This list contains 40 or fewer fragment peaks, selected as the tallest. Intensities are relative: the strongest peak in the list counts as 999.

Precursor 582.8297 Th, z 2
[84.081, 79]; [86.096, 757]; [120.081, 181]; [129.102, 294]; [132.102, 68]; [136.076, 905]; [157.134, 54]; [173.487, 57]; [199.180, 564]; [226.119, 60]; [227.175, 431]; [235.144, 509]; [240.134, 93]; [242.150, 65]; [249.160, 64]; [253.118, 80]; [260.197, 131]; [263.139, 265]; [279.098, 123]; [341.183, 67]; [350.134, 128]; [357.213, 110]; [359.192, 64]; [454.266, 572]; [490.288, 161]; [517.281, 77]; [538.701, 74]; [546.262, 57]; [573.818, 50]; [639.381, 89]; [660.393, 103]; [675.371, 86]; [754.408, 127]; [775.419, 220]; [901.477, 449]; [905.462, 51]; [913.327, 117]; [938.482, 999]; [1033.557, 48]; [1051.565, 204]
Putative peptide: ILYDAVTEKL - very high
Mods: none; Elemental formula: C54H89N11O17; Calculated monoisotopic mass: 1163.6438 Da; Precursor error: +0.9 ppm; Backbone bonds with an ion: 7 of 9; Protein: eIF-2-alpha kinase GCN2 (EIF2AK4, Q9P2K8); Protein positions: 1226-1235; Organism: Homo sapiens; Measured neutral mass: 1163.645 Da; Order not shown by the fragments: A5-V6, T7-E8
Peaks accounted for: {"y1": 132.102, "y2": 260.197, "y4": 490.288, "y6": 660.393, "y7": 775.419, "y8": 938.482, "y9": 1051.565, "b2": 227.175, "b6": 675.371, "b8": 905.462, "b9": 1033.557, "b9^2": 517.281, "a2": 199.180, "precursor-18^2": 573.818, "int. YD": 279.098, "int. TEK-18": 341.183, "int. YDA": 350.134, "int. TEK": 359.192, "K-17 immonium": 84.081, "L/I immonium": 86.096, "Y immonium": 136.076}
Apparently also in the isolation window: YVFDGKPPQL (2+, m/z 582.31): b2 263.139, y3 357.213, y4 454.266, y6 639.381, y7 754.408, y8 901.477

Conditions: Organism of origin: Homo sapiens. Sample conditions: run type: fraction series; strain: SK-N-MC expressing HLA-A*02:01; material: cells; health: Ewing sarcoma; treatment: interferon gamma; dose: 100 IU/mL; time: 24 h; extract: HLA class I peptides (bb7.2 immunoprecipitation); fraction: 2. Was there a digestion step? No, the peptides were measured without protease treatment. Fragmentation: HCD; instrument: Orbitrap Fusion.